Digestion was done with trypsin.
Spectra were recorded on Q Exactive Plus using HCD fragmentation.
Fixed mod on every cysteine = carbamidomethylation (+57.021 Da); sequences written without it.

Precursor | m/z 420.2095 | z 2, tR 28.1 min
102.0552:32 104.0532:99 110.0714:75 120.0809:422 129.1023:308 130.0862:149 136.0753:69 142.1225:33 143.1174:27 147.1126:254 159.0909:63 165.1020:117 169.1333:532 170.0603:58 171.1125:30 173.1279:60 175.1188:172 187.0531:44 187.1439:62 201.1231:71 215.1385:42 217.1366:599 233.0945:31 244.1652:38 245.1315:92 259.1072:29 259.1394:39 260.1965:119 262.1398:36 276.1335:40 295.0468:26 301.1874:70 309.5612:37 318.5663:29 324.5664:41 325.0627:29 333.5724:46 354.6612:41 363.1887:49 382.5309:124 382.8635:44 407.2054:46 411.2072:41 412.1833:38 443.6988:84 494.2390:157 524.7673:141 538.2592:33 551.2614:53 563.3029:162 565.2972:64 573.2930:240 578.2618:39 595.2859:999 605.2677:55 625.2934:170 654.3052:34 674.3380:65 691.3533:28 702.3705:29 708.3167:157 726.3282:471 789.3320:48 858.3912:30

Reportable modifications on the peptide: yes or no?
No reportable modification.

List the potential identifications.
1. IMTSMTR [high, 98%]

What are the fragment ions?
imm. M (104.0532), y1 (175.1188), a2 (217.1366), b2 (245.1315), y2-NH3 (259.1394), y6-H2O++ (354.6612), y3 (407.2054), precursor-H2O++ (411.2072), y4 (494.2390), y5-NH3 (578.2618), y5 (595.2859), y6-H2O (708.3167), y6 (726.3282)

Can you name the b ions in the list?
b2.

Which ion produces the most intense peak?
That peak, m/z 595.2859, is y5: the last 5 residues (TSMTR), charge 1+.

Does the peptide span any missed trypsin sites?
Zero missed sites.